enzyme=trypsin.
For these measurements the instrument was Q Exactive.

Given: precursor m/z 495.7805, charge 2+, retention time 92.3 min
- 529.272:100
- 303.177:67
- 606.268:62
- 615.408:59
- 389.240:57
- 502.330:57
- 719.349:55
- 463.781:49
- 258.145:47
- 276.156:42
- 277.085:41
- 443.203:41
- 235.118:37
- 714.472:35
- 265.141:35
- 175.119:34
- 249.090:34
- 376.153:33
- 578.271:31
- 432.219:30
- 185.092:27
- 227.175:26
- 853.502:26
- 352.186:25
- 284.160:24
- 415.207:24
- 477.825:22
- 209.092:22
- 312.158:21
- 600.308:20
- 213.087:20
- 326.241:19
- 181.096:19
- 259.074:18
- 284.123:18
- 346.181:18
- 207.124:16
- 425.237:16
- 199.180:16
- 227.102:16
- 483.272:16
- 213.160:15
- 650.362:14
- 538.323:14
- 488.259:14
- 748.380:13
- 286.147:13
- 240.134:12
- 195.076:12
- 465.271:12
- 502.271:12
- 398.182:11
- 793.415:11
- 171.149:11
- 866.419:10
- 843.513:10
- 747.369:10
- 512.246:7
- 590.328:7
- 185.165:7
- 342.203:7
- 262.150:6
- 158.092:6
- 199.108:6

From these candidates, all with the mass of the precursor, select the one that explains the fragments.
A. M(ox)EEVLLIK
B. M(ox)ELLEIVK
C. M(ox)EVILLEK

Option C: M(ox)EVILLEK.

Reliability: very strong
Peak labels: y2 = 276.156, y3 = 389.240, y4 = 502.330, y5 = 615.408, y6 = 714.472, y7 = 843.513, b2 = 277.085, b3 = 376.153, y2-H2O = 258.145, b2-CH4SO = 213.087, b2-H2O = 259.074, b3-CH4SO = 312.158, b4-CH4SO = 425.237, b5-CH4SO = 538.323, a2 = 249.090, p-CH4SO++ = 463.781, VIL internal = 326.241, EVI internal = 342.203